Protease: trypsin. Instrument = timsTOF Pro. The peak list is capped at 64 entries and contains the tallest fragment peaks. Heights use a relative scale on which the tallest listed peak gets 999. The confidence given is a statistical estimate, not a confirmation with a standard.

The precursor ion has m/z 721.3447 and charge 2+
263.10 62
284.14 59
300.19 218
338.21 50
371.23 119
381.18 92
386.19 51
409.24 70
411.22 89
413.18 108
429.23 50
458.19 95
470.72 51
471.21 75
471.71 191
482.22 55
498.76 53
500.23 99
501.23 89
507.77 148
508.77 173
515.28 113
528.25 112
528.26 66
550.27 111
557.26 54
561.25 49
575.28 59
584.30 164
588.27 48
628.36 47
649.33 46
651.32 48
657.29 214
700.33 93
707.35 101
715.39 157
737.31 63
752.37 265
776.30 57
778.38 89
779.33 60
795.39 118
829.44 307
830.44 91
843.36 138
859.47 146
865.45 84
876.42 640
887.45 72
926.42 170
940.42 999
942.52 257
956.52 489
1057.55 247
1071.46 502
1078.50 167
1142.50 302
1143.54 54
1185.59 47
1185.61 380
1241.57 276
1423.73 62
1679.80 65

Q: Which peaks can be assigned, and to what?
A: 940.42 is y(7), 876.42 is y(7)-CH4SO, 1071.46 is y(8), 1142.50 is y(9), 1241.57 is y(10), 300.19 is b(3), 657.29 is y(5), 1078.50 is y(9)-CH4SO, 843.36 is y(6), 371.23 is b(4), 528.25 is y(4), 413.18 is int(PWE), 381.18 is y(3), 470.72 is y(7)^2

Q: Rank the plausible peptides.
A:
#1 TVVAMPWEFSM[Oxidation]K, 99%

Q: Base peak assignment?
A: The ion y(7) gives the peak at m/z 940.42; it corresponds to the last 7 residues (PWEFSMK), charge 1+.

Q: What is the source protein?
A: Vitellogenin 3, phosvitinless (vtg3, A0A673ZBG1, Salmo trutta), residues 874 to 885.